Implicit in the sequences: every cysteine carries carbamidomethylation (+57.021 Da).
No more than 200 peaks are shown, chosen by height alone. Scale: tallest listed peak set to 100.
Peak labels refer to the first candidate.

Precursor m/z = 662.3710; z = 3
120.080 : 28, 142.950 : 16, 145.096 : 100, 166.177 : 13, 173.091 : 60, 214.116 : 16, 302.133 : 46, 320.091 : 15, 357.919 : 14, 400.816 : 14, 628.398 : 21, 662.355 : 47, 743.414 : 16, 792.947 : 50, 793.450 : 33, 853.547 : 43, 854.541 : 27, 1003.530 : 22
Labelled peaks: 145.096 is a2; 173.091 is b2; 792.947 is y14++; 302.133 is b3; 853.547 is y8; 793.450 is y14++ isotope; 120.080 is F immonium; 628.398 is y6; 743.414 is y13++; 214.116 is int. VN
Likeliest peptide: TAEVVNFELEPKPIGLTK
Chance of being right: 90%
Competing matches: none found
Modified residues: none | Elemental formula: C91H149N21O28 | Monoisotopic mass: 1984.0881 Da | Intensity explained: 71% | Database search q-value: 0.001 | Organism: Caenorhabditis elegans | Precursor neutral mass: 1984.091 Da

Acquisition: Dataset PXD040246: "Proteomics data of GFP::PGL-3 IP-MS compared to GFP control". The biological source of the sample is Caenorhabditis elegans. Experimental condition: material: embryos; treatment: heat stress (26 °C); extract: GFP-Trap immunoprecipitation. Digestion protease: trypsin. The measurements used Orbitrap Exploris 480 as the mass spectrometer and HCD for fragmentation.